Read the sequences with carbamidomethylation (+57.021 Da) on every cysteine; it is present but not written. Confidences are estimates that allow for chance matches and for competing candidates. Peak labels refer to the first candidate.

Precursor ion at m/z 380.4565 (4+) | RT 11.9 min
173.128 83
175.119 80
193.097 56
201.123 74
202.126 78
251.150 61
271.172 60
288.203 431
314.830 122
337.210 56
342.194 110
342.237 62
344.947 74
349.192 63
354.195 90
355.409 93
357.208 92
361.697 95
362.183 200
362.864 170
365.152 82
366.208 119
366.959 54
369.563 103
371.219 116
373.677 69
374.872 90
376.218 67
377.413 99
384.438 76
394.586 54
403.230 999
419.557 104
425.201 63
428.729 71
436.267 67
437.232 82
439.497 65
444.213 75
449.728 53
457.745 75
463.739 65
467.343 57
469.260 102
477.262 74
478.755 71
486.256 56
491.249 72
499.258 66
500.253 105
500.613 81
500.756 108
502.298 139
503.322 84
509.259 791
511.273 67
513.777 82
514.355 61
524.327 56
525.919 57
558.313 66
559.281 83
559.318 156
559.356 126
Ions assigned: 175.119 y(1) +R; 288.203 y(2) +L; 403.230 y(3) +D; 502.298 y(4) +V; 559.318 y(5) +G; 251.150 b(2) +LH; 437.232 b(7)^2; 509.259 b(9)^2 +SG; 271.172 y(2)-NH3; 500.253 b(9)-H2O^2; 500.756 b(9)-H2O^2 M+1
Suggested sequence: LHK(gg)PPADSGVDLR
Probability: 99%
Alternative assignments: none
Chemical formula: C65H107N21O21
Monoisotopic mass: 1517.7950 Da
Precursor mass error: +1.2 ppm
Explained intensity: 41%
Bond coverage: 7 of 12
Protein: Monocarboxylate transporter 4 (SLC16A3, O15427)
Order not fixed by the main ion series: L1-H2, K3-D7

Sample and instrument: The sample originates from Homo sapiens. The study develops proteome birthdating, which barcodes proteins by their time of synthesis with NeuCode isotopic lysine labels, to measure turnover and the age distribution of ubiquitinated proteins in human cells. These two runs are vehicle (DMSO) treated replicates. Experimental condition: treatment: vehicle (DMSO). The protease here was trypsin. MS/MS on Orbitrap Fusion Lumos, fragmentation by HCD.